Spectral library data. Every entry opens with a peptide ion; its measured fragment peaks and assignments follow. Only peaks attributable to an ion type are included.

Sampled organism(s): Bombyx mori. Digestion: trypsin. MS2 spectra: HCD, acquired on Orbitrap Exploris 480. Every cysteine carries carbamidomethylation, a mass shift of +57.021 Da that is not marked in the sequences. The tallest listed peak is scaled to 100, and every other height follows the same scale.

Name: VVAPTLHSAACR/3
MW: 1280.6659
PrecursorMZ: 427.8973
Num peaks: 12
171.150 100 a2
175.119 83 y1
199.148 35 b2
342.159 17 y6-H2O^2
351.163 34 y6^2
477.224 15 y4
506.754 44 y9^2
542.274 20 y10^2
564.258 70 y5
701.316 68 y6
814.401 25 y7
915.448 25 y8
Probability: 0.99

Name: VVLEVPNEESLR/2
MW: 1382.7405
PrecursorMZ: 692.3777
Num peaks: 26
171.150 37 a2
175.120 12 y1
185.165 6 internal-VL-CO
199.145 43 b2
212.103 3 internal-PN
213.160 6 internal-VL
215.139 8 internal-LE-CO
216.100 3 internal-NE-CO
229.119 3 internal-EV
243.135 31 internal-LE
244.095 6 internal-NE
312.229 13 b3
342.203 16 internal-VLE
375.241 4 y3
413.277 5 a4
422.713 9 y7^2
441.272 16 b4
504.280 4 y4
747.366 5 y6
827.393 6 y7-NH3
844.419 100 y7
926.469 4 y8-NH3
943.487 24 y8
1054.519 3 y9-H2O
1072.531 22 y9
1185.613 30 y10
Probability: 0.99